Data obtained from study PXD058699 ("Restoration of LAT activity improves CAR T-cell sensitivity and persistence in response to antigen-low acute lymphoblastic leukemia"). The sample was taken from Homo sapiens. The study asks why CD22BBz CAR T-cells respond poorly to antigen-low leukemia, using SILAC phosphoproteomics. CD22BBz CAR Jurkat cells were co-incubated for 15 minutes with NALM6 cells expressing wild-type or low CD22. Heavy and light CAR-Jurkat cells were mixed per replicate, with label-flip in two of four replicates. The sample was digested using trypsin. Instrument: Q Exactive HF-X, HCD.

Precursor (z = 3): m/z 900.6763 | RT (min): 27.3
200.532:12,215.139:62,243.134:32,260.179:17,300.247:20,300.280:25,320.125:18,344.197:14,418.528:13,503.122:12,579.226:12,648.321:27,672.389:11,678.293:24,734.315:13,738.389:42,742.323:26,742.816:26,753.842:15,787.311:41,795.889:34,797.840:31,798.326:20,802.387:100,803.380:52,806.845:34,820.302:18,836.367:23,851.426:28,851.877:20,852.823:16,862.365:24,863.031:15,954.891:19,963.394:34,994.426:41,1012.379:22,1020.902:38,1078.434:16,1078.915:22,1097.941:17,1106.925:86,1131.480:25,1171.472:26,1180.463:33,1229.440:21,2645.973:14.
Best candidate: ELFGDDS[Phospho]EDEGASHHSGSDNHSER[Label:13C(6)] [90%]
Formula: C97[13C]6H149N34O50P | Theoretical neutral mass: 2699.0101 Da | Intensity explained: 44% | Bonds covered: 8 of 23 | From protein: RNA polymerase-associated protein LEO1 (LEO1, Q8WVC0) | Location: 60-83 | Stretches of unproven order: E1-L2, F3-D6, S7-D9, G11-A12, S13-H14, S16-D19, N20-R24
Peaks accounted for: [(215.139, "a2"), (243.134, "b2"), (320.125, "FGD internal"), (648.321, "y5"), (678.293, "y12^2"), (742.323, "y14^2"), (797.840, "y15-18^2"), (798.326, "y15-17^2"), (806.845, "y15^2"), (963.394, "y18-98^2"), (994.426, "y9"), (1012.379, "y18^2"), (1020.902, "y19-98^2"), (1106.925, "y21-98^2"), (1131.480, "y10"), (1180.463, "y22-98^2"), (1229.440, "y22^2")]